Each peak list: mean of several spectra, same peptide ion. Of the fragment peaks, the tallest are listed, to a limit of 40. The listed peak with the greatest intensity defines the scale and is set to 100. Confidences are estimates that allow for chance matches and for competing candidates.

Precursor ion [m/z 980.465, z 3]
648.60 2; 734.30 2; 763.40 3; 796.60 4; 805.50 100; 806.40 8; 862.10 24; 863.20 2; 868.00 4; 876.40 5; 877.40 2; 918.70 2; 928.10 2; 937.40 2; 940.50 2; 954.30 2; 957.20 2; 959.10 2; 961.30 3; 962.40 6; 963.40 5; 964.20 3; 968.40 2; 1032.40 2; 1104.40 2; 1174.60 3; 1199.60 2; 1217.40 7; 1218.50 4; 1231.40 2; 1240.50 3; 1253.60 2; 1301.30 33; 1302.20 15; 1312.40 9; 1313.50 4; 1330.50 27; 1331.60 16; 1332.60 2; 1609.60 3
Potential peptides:
* VADSSPFASELLIPDDC[Carbamidomethyl]FVLDNGLC[Carbamidomethyl]GK [good, 90%]
Mods: carbamidomethylation on C17 and carbamidomethylation on C25; Molecular formula: C128H199N31O44S2; Calculated mass: 2938.3729 Da; Bonds covered: 5 of 26; Source protein: Macrophage-capping protein (Capg, Q6AYC4)
Fragment matches: 805.50 is y14++; 1330.50 is b13; 862.10 is y15++ or b9; 1331.60 is b13 isotope; 1312.40 is b13-H2O; 1217.40 is b12; 876.40 is y8; 1313.50 is b13-H2O isotope; 1218.50 is b12 isotope; 1240.50 is y22++; 1609.60 is y14; 918.70 is y16++; 1199.60 is b12-H2O; 877.40 is y8 isotope

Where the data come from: Sample species: Rattus norvegicus. Fragmentation was done with CID. Fragment m/z values are accurate only to about 0.5.